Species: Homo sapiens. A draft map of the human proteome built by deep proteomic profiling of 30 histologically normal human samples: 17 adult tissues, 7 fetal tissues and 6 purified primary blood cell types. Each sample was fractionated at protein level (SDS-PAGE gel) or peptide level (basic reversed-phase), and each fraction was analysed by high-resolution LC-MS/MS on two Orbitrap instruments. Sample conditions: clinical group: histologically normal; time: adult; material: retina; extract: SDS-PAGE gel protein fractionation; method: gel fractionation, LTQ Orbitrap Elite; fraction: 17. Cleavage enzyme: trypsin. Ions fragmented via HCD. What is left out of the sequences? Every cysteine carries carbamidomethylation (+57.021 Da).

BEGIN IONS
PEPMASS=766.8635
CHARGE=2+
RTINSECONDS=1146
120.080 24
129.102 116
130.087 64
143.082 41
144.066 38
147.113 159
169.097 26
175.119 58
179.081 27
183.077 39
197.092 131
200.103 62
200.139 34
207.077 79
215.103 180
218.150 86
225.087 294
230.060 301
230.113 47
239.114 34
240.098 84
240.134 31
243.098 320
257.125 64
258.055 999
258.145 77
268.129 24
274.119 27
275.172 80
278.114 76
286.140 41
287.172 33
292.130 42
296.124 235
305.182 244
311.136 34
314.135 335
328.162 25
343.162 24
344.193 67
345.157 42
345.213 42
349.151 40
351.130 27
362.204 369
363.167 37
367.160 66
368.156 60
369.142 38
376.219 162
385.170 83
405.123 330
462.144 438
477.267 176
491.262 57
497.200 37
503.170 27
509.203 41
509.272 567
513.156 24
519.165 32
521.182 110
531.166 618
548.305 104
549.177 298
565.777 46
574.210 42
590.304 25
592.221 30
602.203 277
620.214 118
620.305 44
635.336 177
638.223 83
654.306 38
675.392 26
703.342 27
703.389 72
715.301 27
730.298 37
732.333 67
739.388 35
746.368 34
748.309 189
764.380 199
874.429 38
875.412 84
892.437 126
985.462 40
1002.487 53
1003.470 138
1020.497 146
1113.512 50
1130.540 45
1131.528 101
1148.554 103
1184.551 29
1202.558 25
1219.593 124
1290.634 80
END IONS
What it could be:
1. [+42.0106]-EAAAQQQESATTQK, probability 0.99
Mods: acetylation on the N-terminus
Molecular formula: C61H101N19O27
Mass error: +0.7 ppm
Backbone bonds with an ion: 12 of 13
Protein's organism: Homo sapiens
Neutral mass: 1531.712 Da
Order not shown by the fragments: E1-A2
Fragment matches:
y1-18 129.102
y1-17 130.087
a1 144.066
y1 147.113
a2 215.103
b2-18 225.087
b2 243.098
y2-17 258.145
y2 275.172
a3 286.140
b3-18 296.124
b3 314.135
int AQQ 328.162
b4-18 367.160
y3 376.219
b4 385.170
y4 477.267
y5 548.305
y10-18^2 565.777
y6 635.336
y7-18 746.368
y7 764.380
y8-18 874.429
y8-17 875.412
y8 892.437
y9-18 1002.487
y9-17 1003.470
y9 1020.497
y10-18 1130.540
y10-17 1131.528
y10 1148.554
y11-17 1202.558
y11 1219.593
y12 1290.634